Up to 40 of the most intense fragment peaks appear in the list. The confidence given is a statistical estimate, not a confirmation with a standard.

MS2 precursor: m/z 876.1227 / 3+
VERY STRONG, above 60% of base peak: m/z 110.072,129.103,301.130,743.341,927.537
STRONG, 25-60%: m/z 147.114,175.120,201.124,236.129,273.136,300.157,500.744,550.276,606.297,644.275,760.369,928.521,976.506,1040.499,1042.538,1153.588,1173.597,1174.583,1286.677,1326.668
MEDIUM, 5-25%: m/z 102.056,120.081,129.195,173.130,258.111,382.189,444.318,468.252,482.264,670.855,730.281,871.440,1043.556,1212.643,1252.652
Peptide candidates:
  HYVDEVKEVIQIMDPEQEIALK | very high
Molecular formula: C117H188N28O38S
Calculated mass: 2625.3360 Da
Precursor mass error: +3.9 ppm
Matched intensity: 61%
Bonds covered: 13 of 21
Protein match: NifU-like protein, mitochondrial (NFU1, P32860)
Organism: Saccharomyces cerevisiae
Neutral mass: 2625.346 Da
Marked peaks: {"immonium E": 102.056, "immonium H": 110.072, "y1-H2O": 129.103, "y1": 147.114, "int. EQ": 258.111, "a2": 273.136, "b2": 301.130, "b3-H2O": 382.189, "y4": 444.318, "b8²⁺": 500.744, "b9²⁺": 550.276, "b5": 644.275, "b11²⁺": 670.855, "b6": 743.341, "b7": 871.440, "y8": 927.537, "y9": 1042.538, "y10": 1173.597, "b10": 1212.643, "y11": 1286.677}

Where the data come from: organism=Saccharomyces cerevisiae. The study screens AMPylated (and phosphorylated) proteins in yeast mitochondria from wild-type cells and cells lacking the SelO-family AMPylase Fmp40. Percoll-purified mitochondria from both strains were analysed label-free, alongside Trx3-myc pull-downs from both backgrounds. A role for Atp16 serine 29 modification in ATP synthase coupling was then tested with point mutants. The sample: material: mitochondria; genotype: fmp40 deletion; method: Orbitrap Exploris 480, DDA positive mode. Digestion protease: trypsin. For these spectra the fragmentation method was HCD.